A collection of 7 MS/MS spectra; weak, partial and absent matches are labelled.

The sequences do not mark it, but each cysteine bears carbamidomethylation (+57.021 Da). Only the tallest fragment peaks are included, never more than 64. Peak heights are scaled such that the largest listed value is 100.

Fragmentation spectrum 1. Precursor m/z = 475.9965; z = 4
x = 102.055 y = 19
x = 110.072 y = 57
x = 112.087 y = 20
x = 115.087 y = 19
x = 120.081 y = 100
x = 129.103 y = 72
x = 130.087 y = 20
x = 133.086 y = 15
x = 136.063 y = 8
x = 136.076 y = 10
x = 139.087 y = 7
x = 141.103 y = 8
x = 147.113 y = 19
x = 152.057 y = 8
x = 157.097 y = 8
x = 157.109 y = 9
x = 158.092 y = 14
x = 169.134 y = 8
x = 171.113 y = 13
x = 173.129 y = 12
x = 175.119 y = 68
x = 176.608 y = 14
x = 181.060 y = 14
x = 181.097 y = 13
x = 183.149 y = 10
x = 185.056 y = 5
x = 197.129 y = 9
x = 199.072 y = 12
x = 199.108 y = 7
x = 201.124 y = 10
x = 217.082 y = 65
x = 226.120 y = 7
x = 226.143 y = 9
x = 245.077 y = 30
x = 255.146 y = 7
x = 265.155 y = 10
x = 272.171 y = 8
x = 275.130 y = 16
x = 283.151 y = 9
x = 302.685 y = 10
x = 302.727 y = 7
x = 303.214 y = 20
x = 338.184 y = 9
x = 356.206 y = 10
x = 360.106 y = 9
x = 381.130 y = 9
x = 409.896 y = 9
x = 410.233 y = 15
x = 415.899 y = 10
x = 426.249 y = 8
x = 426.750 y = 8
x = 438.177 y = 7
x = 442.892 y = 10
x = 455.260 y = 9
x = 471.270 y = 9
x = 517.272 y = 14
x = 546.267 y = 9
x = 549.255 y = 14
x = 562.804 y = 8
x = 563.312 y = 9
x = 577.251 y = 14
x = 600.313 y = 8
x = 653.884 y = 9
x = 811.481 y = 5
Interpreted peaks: {"147.113": "y1+", "811.481": "y7+", "562.804": "y10++", "381.130": "b3+", "577.251": "b5+", "129.103": "y1-H2O+", "130.087": "y1-NH3+", "283.151": "b3-H3PO4+", "549.255": "a5+", "112.087": "Imm-R-NH3"}
Candidate: GRS(ph)PVISPTDSPRPLNK (prob. 0.90)
Precursor error: +0.1 ppm
Matched intensity: 19%
Bond coverage: 5 of 16
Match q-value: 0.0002
Neutral mass: 1899.957 Da

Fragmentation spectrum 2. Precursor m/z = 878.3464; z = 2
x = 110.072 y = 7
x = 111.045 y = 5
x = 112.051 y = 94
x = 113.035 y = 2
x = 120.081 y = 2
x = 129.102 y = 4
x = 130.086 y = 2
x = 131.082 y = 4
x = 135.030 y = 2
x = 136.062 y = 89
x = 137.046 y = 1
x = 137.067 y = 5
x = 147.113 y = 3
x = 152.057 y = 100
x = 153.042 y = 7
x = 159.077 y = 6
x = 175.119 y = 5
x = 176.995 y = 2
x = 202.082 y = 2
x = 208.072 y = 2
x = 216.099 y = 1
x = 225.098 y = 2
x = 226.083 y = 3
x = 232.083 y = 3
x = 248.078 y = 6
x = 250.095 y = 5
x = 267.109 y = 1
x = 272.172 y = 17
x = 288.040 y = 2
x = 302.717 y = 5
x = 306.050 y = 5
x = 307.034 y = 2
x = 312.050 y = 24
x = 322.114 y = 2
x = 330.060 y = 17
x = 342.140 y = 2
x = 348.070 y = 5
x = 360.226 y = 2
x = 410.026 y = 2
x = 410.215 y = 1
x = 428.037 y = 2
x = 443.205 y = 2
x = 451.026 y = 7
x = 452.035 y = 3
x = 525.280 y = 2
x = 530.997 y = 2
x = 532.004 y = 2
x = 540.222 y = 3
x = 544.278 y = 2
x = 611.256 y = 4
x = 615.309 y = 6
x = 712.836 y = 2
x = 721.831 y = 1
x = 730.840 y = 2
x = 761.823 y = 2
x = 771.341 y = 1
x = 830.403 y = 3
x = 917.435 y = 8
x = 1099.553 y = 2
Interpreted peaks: {"147.113": "y1+", "360.226": "y3+", "159.077": "b2+", "129.102": "y1-H2O+", "130.086": "y1-NH3+", "544.278": "y5-H3PO4+", "615.309": "y6-H3PO4+", "830.403": "y8-H3PO4+", "917.435": "y9-H3PO4+", "342.140": "b4-H3PO4+", "131.082": "a2+"}
Candidate: SAS(ph)NTSLSSQAS(ph)DNVK (prob. 0.30); alternatively SASNT(ph)SLSSQAS(ph)DNVK (prob. 0.25); alternatively SASNTS(ph)LSSQAS(ph)DNVK (prob. 0.20)
Neutral mass: 1754.678 Da

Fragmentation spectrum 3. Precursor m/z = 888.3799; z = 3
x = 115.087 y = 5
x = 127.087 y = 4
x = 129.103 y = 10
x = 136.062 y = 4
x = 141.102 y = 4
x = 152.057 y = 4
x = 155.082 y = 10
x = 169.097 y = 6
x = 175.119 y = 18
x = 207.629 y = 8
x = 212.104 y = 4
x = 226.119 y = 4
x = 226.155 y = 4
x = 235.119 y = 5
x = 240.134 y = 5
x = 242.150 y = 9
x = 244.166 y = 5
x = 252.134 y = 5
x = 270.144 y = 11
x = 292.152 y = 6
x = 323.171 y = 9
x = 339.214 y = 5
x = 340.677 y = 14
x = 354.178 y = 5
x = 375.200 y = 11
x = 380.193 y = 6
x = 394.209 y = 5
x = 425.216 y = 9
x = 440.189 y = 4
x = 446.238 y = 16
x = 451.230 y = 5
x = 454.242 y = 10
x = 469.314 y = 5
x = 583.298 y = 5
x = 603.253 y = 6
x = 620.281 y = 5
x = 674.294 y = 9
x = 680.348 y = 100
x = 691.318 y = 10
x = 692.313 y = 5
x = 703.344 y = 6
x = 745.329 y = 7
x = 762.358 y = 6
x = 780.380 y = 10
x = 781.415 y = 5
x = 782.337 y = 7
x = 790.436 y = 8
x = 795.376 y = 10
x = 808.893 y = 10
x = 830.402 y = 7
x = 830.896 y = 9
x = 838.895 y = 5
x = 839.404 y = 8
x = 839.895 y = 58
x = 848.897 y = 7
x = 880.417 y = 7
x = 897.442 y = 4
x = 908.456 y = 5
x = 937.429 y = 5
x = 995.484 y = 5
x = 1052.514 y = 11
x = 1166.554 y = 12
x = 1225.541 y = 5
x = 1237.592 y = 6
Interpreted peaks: {"175.119": "y1+", "375.200": "y3+", "446.238": "y4+", "583.298": "y5+", "292.152": "y5++", "680.348": "y6+", "340.677": "y6++", "795.376": "y7+", "908.456": "y8+", "995.484": "y9+", "1052.514": "y10+", "1166.554": "y11+", "1237.592": "y12+", "703.344": "y14++", "780.380": "y16++", "808.893": "y17++", "270.144": "b3-H3PO4+", "127.087": "internal GP-CO", "141.102": "internal PA-CO", "155.082": "internal GP", "169.097": "internal PA", "212.104": "internal GPG", "226.119": "internal AGP", "235.119": "internal PH", "240.134": "internal PAA", "252.134": "internal PGP", "323.171": "internal PGPA", "354.178": "internal PAAN", "394.209": "internal PGPAA"}
Candidate: SS(ph)LAS(ph)NNAAAGPGPAANGSLDPHAAER (prob. 0.50); alternatively S(ph)SLAS(ph)NNAAAGPGPAANGSLDPHAAER (prob. 0.40); alternatively S(ph)S(ph)LASNNAAAGPGPAANGSLDPHAAER (prob. 0.05)
Neutral mass: 2662.118 Da

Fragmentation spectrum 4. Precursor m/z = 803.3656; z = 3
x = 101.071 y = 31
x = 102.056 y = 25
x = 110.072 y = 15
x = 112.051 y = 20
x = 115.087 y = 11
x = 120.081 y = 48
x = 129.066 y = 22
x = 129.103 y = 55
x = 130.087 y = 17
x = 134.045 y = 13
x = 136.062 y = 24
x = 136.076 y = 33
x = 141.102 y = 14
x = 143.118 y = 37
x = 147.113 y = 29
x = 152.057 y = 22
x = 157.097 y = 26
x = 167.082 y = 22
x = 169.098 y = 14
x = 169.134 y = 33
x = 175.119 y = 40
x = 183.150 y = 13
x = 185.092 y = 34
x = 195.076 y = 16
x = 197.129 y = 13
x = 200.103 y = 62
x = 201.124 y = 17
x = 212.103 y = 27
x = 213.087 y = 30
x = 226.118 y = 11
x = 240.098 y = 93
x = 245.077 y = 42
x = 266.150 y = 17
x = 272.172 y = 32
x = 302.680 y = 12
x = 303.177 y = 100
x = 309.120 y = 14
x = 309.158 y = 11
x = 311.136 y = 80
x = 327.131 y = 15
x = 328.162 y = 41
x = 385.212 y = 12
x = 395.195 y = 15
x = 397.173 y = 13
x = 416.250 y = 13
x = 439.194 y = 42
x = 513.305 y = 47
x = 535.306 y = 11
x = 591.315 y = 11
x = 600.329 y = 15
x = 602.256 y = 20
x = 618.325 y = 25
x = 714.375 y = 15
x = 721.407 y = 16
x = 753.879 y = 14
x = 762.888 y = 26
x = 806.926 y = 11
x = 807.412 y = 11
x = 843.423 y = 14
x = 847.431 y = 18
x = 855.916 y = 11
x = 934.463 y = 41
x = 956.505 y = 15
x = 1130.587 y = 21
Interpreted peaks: {"175.119": "y1+", "303.177": "y2+", "266.150": "y4++", "618.325": "y5+", "847.431": "y7+", "934.463": "y8+", "1130.587": "y10+", "240.098": "b2+", "311.136": "b3+", "439.194": "b4+", "602.256": "b5+", "762.888": "y14-H3PO4++", "212.103": "a2+", "328.162": "internal QAQ", "385.212": "internal PVST", "397.173": "internal PSPD", "101.071": "Imm-Q", "136.076": "Imm-Y"}
Candidate: (pyro)-QQAQYPSPDIS(ph)PVSTQSIDQR (prob. 0.80); alternatively (pyro)-QQAQYPS(ph)PDISPVSTQSIDQR (prob. 0.15)
Neutral mass: 2407.075 Da

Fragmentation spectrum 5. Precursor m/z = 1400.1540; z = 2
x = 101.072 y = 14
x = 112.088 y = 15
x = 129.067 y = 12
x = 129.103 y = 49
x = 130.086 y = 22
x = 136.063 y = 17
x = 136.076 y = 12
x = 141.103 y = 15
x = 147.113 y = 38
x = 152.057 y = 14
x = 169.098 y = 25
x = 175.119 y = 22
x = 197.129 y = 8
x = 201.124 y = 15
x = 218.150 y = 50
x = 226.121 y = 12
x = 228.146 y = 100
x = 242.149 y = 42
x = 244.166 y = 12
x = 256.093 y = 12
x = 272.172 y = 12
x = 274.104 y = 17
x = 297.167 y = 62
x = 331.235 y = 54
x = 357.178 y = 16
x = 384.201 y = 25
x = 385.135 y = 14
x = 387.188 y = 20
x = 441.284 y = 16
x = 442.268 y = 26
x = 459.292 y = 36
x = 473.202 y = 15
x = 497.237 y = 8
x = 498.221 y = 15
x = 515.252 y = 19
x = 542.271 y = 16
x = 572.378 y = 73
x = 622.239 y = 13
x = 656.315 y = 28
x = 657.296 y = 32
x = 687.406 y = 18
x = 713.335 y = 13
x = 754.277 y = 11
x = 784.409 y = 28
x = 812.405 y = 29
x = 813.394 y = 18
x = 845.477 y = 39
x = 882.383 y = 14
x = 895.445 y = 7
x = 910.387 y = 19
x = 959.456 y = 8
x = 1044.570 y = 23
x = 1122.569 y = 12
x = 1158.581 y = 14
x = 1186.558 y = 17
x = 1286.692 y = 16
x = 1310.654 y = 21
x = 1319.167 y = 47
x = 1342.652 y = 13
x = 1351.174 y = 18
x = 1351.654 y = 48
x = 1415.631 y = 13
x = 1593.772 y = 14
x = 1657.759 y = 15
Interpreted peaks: {"147.113": "y1+", "218.150": "y2+", "331.235": "y3+", "459.292": "y4+", "572.378": "y5+", "687.406": "y6+", "845.477": "y8+", "1044.570": "y10+", "1286.692": "y12+", "228.146": "b2+", "910.387": "b9+", "129.103": "y1-H2O+", "130.086": "y1-NH3+", "201.124": "y2-NH3+", "441.284": "y4-H2O+", "442.268": "y4-NH3+", "297.167": "b3-H3PO4+", "384.201": "b4-H3PO4+", "542.271": "b6-H3PO4+", "622.239": "b6-H2O+", "656.315": "b7-H3PO4+", "713.335": "b8-H3PO4+", "812.405": "b9-H3PO4+", "1186.558": "b12-H3PO4+", "1415.631": "b14-H3PO4+", "1657.759": "b16-H3PO4+", "882.383": "a9+", "1351.174": "precursor-H3PO4++", "242.149": "internal LQ", "256.093": "internal GTD-H2O", "274.104": "internal GTD", "357.178": "internal DLQ", "387.188": "internal GTDL", "101.072": "Imm-Q", "112.088": "Imm-R-NH3"}
Candidate: RAS(ph)SSANGVM(ox)NINDLEAQGTDLQIAK (prob. 0.75); alternatively RASS(ph)SANGVM(ox)NINDLEAQGTDLQIAK (prob. 0.20); alternatively RASSS(ph)ANGVM(ox)NINDLEAQGTDLQIAK (prob. 0.05)
Neutral mass: 2798.293 Da

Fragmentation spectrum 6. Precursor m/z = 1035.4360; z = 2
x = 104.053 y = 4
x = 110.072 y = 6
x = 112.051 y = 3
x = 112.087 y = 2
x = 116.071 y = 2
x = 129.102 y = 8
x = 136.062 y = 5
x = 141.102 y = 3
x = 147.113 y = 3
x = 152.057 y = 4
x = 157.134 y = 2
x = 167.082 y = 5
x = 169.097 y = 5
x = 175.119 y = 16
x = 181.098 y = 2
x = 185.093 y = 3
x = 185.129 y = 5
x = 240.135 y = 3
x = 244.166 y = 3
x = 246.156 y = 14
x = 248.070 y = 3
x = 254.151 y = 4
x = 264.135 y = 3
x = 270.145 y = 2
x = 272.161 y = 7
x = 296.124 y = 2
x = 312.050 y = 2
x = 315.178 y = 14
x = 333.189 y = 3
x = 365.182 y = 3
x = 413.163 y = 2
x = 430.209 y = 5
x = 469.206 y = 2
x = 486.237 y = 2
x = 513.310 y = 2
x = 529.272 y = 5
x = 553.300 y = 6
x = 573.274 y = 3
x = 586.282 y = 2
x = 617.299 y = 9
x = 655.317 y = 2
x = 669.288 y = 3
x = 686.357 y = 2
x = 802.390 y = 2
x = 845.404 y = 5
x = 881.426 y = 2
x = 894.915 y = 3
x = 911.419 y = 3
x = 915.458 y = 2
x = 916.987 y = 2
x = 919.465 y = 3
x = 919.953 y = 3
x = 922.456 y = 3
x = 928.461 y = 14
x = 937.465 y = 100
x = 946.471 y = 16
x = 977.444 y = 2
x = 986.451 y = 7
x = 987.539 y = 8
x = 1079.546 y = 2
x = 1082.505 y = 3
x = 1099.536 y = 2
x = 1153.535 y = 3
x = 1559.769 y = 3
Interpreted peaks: {"175.119": "y1+", "246.156": "y2+", "185.129": "b2+", "272.161": "b3+", "919.465": "b10+", "315.178": "y3-H3PO4+", "430.209": "y4-H3PO4+", "529.272": "y5-H3PO4+", "254.151": "b3-H2O+", "486.237": "b5-H2O+", "573.274": "b6-H2O+", "686.357": "b7-H2O+", "157.134": "a2+", "244.166": "a3+", "986.451": "precursor-H3PO4++", "104.053": "Imm-M", "112.087": "Imm-R-NH3"}
Candidate: LASMTSLAGSGS(ph)RGSVDS(ph)AR (prob. 0.30); alternatively LASMTSLAGSGSRGS(ph)VDS(ph)AR (prob. 0.25); alternatively LASMTS(ph)LAGSGSRGSVDS(ph)AR (prob. 0.15); alternatively LASMT(ph)SLAGSGSRGSVDS(ph)AR (prob. 0.10)
Neutral mass: 2068.857 Da

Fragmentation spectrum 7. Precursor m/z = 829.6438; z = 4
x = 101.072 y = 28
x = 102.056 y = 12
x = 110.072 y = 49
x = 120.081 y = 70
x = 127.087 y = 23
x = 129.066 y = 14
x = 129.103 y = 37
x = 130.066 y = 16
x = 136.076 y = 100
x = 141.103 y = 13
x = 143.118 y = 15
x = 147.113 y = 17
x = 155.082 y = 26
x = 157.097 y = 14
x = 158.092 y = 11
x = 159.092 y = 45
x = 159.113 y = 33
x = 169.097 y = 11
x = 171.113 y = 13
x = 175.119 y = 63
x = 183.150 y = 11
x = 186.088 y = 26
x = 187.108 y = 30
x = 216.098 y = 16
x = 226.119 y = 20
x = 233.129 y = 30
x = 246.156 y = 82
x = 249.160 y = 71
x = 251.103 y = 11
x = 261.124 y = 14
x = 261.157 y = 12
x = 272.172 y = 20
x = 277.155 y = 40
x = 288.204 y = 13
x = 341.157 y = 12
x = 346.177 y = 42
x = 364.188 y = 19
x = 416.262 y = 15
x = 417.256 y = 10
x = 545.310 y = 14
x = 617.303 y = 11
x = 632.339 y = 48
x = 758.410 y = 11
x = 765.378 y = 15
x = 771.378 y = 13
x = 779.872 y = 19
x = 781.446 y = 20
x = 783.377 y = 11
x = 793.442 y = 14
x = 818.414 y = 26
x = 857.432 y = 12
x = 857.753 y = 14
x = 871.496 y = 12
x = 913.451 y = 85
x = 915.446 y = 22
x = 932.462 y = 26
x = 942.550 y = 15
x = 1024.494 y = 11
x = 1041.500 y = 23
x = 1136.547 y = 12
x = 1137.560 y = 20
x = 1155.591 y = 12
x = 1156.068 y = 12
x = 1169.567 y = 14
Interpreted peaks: {"175.119": "y1+", "246.156": "y2+", "617.303": "y5+", "913.451": "y8+", "1041.500": "y9+", "1169.567": "y10+", "783.377": "y14++", "277.155": "b2+", "364.188": "b3+", "158.092": "y1-NH3+", "1024.494": "y9-NH3+", "346.177": "b3-H2O+", "249.160": "a2+", "129.103": "internal VG-CO", "141.103": "internal PA-CO", "157.097": "internal VG", "159.113": "internal SV-CO", "169.097": "internal PA", "186.088": "internal GQ", "187.108": "internal SV", "226.119": "internal QP", "233.129": "internal PY-CO", "251.103": "internal YS", "261.124": "internal PY", "101.072": "Imm-Q", "110.072": "Imm-H", "136.076": "Imm-Y"}
Candidate: IYSVGQPYPPRLS(ph)PDTSAHQQPAQQQDAR (prob. 0.60); alternatively IYSVGQPY(ph)PPRLSPDTSAHQQPAQQQDAR (prob. 0.25)
Neutral mass: 3314.546 Da

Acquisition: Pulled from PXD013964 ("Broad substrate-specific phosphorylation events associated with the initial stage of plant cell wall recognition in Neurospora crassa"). The origin of the sample is Neurospora crassa. The proteins underwent trypsin digestion. Data acquired on Q Exactive.